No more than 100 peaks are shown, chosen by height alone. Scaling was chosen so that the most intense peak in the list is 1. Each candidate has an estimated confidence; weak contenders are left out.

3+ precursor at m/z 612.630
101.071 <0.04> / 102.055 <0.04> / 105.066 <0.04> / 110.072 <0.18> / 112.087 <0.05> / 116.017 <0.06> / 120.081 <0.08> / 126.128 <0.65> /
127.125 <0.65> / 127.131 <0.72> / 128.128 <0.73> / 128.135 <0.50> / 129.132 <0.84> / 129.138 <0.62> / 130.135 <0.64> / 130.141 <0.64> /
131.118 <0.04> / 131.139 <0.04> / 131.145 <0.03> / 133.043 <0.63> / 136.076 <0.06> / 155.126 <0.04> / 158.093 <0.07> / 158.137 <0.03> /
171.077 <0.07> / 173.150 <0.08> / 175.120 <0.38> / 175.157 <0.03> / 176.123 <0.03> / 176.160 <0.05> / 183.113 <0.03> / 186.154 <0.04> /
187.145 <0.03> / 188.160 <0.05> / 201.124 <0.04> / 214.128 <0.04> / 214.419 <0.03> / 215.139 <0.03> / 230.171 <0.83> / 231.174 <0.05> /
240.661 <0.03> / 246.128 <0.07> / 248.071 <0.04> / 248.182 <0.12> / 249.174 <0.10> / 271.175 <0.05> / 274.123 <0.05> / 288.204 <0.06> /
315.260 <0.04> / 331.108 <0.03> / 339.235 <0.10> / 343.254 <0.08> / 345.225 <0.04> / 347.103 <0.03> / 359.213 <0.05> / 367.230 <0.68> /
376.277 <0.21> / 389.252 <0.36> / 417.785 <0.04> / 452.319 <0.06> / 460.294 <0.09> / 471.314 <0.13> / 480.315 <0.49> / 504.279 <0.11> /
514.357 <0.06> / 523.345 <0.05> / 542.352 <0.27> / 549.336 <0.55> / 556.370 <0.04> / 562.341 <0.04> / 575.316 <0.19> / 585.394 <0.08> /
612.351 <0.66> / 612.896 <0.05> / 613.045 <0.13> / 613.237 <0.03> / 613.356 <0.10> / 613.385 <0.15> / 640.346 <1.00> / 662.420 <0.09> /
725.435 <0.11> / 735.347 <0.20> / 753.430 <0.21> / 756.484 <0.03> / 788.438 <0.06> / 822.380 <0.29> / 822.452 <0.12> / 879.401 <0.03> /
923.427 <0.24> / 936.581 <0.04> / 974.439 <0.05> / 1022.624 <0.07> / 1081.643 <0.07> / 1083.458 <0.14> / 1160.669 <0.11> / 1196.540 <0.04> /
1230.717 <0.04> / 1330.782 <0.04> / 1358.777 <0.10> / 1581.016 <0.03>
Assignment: (+229.16)-HLC(+57.02)LC(+57.02)TSC(+57.02)ADTLR
ID confidence: secure, 99%
Modifications: a TMT 6/10/11-plex tag on the N-terminus, carbamidomethylation on C3, carbamidomethylation on C5 and carbamidomethylation on C8 | Molecular formula: C71[13C]4H127N22[15N]O24S3 | Monoisotopic mass: 1834.8691 Da | From protein: E3 ubiquitin-protein ligase MGRN1 (MGRN1, O60291) | Residues: 295-307 | Protein's organism: Homo sapiens | Neutral mass: 1834.868 Da | Residues whose order the peaks leave open: none
Explained peaks: b(3) (640.346), tag reporter (129.132), cleaved tag (230.171), tag reporter (128.128), tag reporter (127.131), b(1) (367.230), tag reporter (127.125), tag reporter (126.128), tag reporter (130.141), tag reporter (130.135), immonium C(cam) (133.043), tag reporter (129.138), tag reporter (128.135), b(2) (480.315), y(1) (175.120), y(3) (389.252), y(7) (822.380), y(8) (923.427), b(4) (753.430), y(6) (735.347), y(5) (575.316), immonium H (110.072), y(9) (1083.458), a(4) (725.435), y(4) (504.279), a(1) (339.235), y(1)-NH3 (158.093), LC(+57.02)-CO internal (246.128), y(2) (288.204), a(2) (452.319), cleaved tag isotope (231.174), LC(+57.02) internal (274.123), y(2)-NH3 (271.175), immonium R-NH3 (112.087), tag reporter (131.139), y(10) (1196.540), SC(+57.02) internal (248.071), TL-CO internal (187.145), C(+57.02)AD internal (347.103), b(2) 2+ (240.661), y(1) isotope (176.123), TL internal (215.139), tag reporter (131.145)

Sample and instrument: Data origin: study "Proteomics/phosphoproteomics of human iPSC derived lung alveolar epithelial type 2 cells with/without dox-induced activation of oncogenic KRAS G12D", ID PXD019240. Origin (species): Homo sapiens. Recorded for this sample: strain: iPSC line with NKX2-1 GFP and SFTPC tdTomato reporters; material: iPSC-derived alveolar epithelial type 2 cells; genotype: doxycycline-inducible KRAS G12D in AAVS1; extract: whole proteome; tmt mix: doxycycline vs vehicle. The protease here was trypsin. Run on Q Exactive HF-X. Fragment m/z values are singly charged equivalents where a charge could be assigned, and as recorded otherwise.